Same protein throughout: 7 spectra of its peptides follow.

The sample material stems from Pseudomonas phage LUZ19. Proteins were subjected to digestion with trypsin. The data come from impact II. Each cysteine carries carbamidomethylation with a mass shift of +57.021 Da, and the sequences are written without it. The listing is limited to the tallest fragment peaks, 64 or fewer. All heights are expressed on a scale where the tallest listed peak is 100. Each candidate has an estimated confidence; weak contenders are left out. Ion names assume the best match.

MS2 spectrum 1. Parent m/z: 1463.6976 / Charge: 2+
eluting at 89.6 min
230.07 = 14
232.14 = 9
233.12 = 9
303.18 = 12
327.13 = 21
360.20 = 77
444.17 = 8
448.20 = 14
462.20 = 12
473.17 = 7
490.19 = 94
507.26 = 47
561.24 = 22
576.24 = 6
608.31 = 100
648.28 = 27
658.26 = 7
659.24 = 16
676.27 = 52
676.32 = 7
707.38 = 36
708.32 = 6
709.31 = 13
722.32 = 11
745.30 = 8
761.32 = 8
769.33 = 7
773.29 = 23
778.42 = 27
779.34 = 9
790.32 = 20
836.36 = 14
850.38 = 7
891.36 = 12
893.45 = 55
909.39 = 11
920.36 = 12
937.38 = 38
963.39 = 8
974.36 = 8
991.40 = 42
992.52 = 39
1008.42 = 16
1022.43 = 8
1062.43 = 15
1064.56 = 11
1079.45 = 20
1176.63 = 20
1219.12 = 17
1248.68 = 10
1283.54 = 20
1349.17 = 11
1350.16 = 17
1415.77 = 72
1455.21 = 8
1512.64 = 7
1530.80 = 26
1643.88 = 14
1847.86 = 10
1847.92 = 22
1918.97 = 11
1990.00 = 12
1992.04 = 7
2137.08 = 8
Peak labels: {"230.07": "b2", "303.18": "y3", "327.13": "b3", "360.20": "y4", "448.20": "internal WNF", "462.20": "a4", "473.17": "b4-NH3", "490.19": "b4", "507.26": "y5", "561.24": "internal NPYW", "608.31": "y6", "648.28": "a5", "658.26": "b5-H2O", "659.24": "b5-NH3", "676.27": "b5", "707.38": "y7", "773.29": "b6-NH3", "778.42": "y8", "790.32": "b6", "893.45": "y9", "909.39": "a7", "920.36": "b7-NH3", "937.38": "b7", "991.40": "b8-NH3", "992.52": "y10", "1008.42": "b8", "1062.43": "b9-NH3", "1079.45": "b9", "1176.63": "y12", "1219.12": "y24^2", "1283.54": "b11", "1349.17": "y26^2", "1415.77": "y15", "1455.21": "parent-NH3^2", "1530.80": "y16", "1643.88": "y17", "1847.92": "y19", "1918.97": "y20", "1990.00": "y21", "2137.08": "y22"}
Suggested sequence: DNPYWNFAAGM[Oxidation]LDPAALAVDAVTFGAGR
Match probability: 0.99
Also possible: none

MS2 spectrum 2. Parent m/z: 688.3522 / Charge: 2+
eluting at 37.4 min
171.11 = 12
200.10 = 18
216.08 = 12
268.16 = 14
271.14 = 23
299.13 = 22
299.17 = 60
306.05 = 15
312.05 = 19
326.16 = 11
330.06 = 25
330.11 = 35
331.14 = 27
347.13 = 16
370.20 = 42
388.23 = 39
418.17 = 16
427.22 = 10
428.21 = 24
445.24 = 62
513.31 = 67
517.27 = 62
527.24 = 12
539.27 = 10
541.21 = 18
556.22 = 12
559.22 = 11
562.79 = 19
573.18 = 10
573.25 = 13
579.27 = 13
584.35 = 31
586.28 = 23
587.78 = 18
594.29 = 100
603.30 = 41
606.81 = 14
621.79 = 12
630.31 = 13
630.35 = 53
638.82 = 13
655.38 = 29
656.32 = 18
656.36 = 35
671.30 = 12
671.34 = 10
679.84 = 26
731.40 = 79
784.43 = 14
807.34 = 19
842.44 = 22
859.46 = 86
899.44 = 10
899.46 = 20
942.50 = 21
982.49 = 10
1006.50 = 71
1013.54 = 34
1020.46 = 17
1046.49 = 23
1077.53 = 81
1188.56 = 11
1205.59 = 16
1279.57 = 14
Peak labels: {"299.17": "b3", "370.20": "b4", "388.23": "y3", "418.17": "internal AQAM[Oxidation]", "517.27": "y4", "539.27": "y9^2", "594.29": "y10-H2O^2", "603.30": "y10^2", "606.81": "y11-CH4SO^2", "630.31": "y11-NH3^2", "630.35": "y5", "638.82": "y11^2", "679.84": "parent-NH3^2", "731.40": "y6", "842.44": "y7-NH3", "859.46": "y7", "942.50": "y8-CH4SO", "1006.50": "y8", "1077.53": "y9", "1188.56": "y10-NH3", "1205.59": "y10"}
Suggested sequence: VAQAM[Oxidation]QTLENVR
Match probability: 0.99
Also possible: none

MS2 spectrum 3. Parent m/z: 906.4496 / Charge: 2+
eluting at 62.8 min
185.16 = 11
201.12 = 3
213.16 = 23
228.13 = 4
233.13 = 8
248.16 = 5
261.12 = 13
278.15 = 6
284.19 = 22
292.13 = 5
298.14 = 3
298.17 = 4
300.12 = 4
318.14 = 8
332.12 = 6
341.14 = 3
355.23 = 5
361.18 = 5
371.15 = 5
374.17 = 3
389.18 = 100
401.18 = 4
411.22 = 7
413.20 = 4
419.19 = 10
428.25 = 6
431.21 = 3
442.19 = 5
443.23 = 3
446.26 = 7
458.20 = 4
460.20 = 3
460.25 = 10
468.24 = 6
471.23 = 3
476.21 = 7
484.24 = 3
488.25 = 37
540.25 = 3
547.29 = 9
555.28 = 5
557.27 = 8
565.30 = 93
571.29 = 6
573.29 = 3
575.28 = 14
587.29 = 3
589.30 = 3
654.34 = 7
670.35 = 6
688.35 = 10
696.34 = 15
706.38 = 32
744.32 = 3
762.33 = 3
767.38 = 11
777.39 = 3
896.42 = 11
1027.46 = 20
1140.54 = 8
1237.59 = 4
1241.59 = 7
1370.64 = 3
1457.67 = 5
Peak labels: {"185.16": "a2", "213.16": "b2", "248.16": "y2", "284.19": "b3", "355.23": "b4", "411.22": "y3", "419.19": "internal PGYT", "468.24": "y4", "547.29": "y5-H2O", "565.30": "y5", "654.34": "b7-H2O", "696.34": "y6", "767.38": "y7", "896.42": "y8", "1027.46": "y9", "1140.54": "y10", "1241.59": "y11", "1370.64": "y12", "1457.67": "y13"}
Suggested sequence: VLAASETIMEAMPGYTK
Match probability: 0.99
Also possible: none

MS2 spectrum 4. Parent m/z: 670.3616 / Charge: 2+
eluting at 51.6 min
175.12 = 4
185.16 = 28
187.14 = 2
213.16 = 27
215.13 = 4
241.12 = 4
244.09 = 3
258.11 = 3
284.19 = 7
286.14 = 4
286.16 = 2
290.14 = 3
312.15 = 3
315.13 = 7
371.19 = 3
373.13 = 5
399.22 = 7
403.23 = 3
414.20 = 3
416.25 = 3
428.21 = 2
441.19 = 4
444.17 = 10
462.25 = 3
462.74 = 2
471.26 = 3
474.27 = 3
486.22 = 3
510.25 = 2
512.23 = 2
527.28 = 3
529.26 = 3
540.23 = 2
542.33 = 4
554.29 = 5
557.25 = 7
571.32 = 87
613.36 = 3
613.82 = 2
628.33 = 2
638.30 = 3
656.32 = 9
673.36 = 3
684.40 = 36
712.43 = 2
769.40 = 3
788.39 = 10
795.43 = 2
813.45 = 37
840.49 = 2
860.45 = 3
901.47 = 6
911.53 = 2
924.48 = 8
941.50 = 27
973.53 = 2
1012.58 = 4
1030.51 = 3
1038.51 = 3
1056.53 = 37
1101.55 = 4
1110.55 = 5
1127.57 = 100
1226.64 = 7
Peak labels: {"213.16": "b2", "258.11": "internal QE", "284.19": "b3", "290.14": "y2", "315.13": "internal ADQ", "371.19": "internal QEL", "373.13": "internal DQE", "399.22": "b4", "403.23": "y3", "414.20": "internal VADQ", "444.17": "internal ADQE", "462.25": "y8-H2O^2", "462.74": "y8-NH3^2", "471.26": "y8^2", "474.27": "y4", "486.22": "internal DQEL", "510.25": "b5-NH3", "527.28": "b5", "554.29": "y5-NH3", "571.32": "y5", "613.82": "y11^2", "628.33": "a6", "638.30": "b6-H2O", "656.32": "b6", "684.40": "y6", "769.40": "b7", "795.43": "y7-H2O", "813.45": "y7", "924.48": "y8-NH3", "941.50": "y8", "1038.51": "y9-H2O", "1056.53": "y9", "1110.55": "y10-NH3", "1127.57": "y10", "1226.64": "y11"}
Suggested sequence: IVADQELPALDR
Match probability: 0.99
Also possible: none

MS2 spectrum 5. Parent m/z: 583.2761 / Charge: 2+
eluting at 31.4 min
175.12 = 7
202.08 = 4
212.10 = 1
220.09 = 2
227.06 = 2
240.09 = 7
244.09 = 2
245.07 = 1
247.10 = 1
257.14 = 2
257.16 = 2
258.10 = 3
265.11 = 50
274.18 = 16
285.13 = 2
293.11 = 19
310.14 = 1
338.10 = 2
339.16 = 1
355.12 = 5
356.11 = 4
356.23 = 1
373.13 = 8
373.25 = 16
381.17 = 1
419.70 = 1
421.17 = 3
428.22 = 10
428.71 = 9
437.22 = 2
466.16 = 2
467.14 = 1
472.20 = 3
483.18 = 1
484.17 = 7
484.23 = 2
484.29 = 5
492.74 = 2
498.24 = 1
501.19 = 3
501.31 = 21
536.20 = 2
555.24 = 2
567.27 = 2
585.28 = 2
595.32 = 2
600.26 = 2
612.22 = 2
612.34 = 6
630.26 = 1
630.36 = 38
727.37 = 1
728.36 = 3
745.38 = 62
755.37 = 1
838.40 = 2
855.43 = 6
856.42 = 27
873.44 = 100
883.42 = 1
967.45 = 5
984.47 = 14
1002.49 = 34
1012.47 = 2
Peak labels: {"257.16": "y2-NH3", "265.11": "a2", "274.18": "y2", "293.11": "b2", "355.12": "internal EQD-H2O", "356.23": "y3-NH3", "373.13": "internal EQD", "373.25": "y3", "421.17": "b3", "428.22": "y7-H2O^2", "428.71": "y7-NH3^2", "437.22": "y7^2", "472.20": "internal DEQV", "484.29": "y4-NH3", "492.74": "y8-H2O^2", "501.19": "internal QDEQ", "501.31": "y4", "536.20": "b4", "612.34": "y5-H2O", "630.36": "y5", "727.37": "y6-H2O", "728.36": "y6-NH3", "745.38": "y6", "855.43": "y7-H2O", "856.42": "y7-NH3", "873.44": "y7", "984.47": "y8-H2O", "1002.49": "y8"}
Suggested sequence: YEQDEQVVR
Match probability: 0.99
Also possible: none

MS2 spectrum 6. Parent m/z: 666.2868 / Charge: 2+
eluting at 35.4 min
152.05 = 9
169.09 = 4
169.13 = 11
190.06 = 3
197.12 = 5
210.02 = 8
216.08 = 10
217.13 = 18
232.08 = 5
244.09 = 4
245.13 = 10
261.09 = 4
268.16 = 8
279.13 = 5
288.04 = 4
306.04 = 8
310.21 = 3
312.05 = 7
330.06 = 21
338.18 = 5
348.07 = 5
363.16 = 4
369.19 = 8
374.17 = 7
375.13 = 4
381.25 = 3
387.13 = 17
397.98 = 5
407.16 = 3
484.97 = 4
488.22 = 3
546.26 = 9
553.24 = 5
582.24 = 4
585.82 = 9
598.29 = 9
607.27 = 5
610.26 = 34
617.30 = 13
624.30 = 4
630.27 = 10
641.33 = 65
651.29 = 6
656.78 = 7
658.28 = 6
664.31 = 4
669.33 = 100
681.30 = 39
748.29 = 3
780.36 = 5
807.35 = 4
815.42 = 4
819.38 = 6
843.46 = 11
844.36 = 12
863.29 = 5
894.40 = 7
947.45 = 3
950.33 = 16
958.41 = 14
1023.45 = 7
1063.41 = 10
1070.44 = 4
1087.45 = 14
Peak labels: {"217.13": "a2", "245.13": "b2", "374.17": "b3", "375.13": "internal MEN", "407.16": "internal ENY", "488.22": "b4", "546.26": "y6-CH4SO", "553.24": "y5", "610.26": "y6", "617.30": "y7-CH4SO", "651.29": "b5", "681.30": "y7", "780.36": "y8-CH4SO", "844.36": "y8", "894.40": "y9-CH4SO", "958.41": "y9", "1023.45": "y10-CH4SO", "1070.44": "y10-NH3", "1087.45": "y10"}
Suggested sequence: LMENYAGSM[Oxidation]SGR
Match probability: 0.99
Also possible: none

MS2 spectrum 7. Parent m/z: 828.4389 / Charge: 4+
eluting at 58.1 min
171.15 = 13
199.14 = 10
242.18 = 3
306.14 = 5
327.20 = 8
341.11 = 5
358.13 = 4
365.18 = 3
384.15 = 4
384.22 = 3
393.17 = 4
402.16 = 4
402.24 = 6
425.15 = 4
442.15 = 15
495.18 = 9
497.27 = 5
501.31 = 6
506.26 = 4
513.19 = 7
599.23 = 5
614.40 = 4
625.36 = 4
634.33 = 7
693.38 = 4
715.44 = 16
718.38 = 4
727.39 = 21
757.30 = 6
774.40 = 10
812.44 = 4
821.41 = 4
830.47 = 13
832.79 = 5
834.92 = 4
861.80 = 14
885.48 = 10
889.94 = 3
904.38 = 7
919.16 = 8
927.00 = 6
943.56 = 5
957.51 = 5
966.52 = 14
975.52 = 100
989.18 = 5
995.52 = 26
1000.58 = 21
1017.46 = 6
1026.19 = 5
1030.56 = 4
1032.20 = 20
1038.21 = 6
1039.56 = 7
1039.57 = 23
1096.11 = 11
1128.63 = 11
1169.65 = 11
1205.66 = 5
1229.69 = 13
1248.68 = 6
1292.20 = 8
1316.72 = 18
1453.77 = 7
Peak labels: {"306.14": "internal SAF", "327.20": "b3", "358.13": "internal QGGD", "393.17": "internal SSAF", "402.24": "y3", "497.27": "internal PGTAGI", "501.31": "y4", "614.40": "y5", "693.38": "y20^3", "715.44": "y6", "718.38": "y13-H2O^2", "727.39": "y13^2", "812.44": "y15^2", "830.47": "y7", "832.79": "y24^3", "861.80": "y25^3", "885.48": "y26^3", "919.16": "y27^3", "927.00": "y18^2", "943.56": "y8", "957.51": "y28^3", "966.52": "y19-H2O^2", "975.52": "y19^2", "995.52": "y30^3", "1000.58": "y9", "1030.56": "y20-H2O^2", "1038.21": "y31^3", "1039.57": "y20^2", "1096.11": "y21^2", "1128.63": "y10", "1169.65": "y22^2", "1229.69": "y11", "1248.68": "y24^2", "1292.20": "y25^2", "1316.72": "y12", "1453.77": "y13"}
Suggested sequence: VVQGGDTASSAFLKPGTAGIHSTQGLDTLVQVR
Match probability: 0.99
Also possible: none

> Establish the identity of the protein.
Internal virion protein (gp37, A9J7C5).

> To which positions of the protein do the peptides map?
IVADQELPALDR (64-75), YEQDEQVVR (155-163), DNPYWNFAAGMLDPAALAVDAVTFGAGR (164-191), VVQGGDTASSAFLKPGTAGIHSTQGLDTLVQVR (374-406), VAQAMQTLENVR (448-459), VLAASETIMEAMPGYTK (548-564), LMENYAGSMSGR (897-908).

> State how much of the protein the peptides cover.
Covered residues: 123/1337 (9%).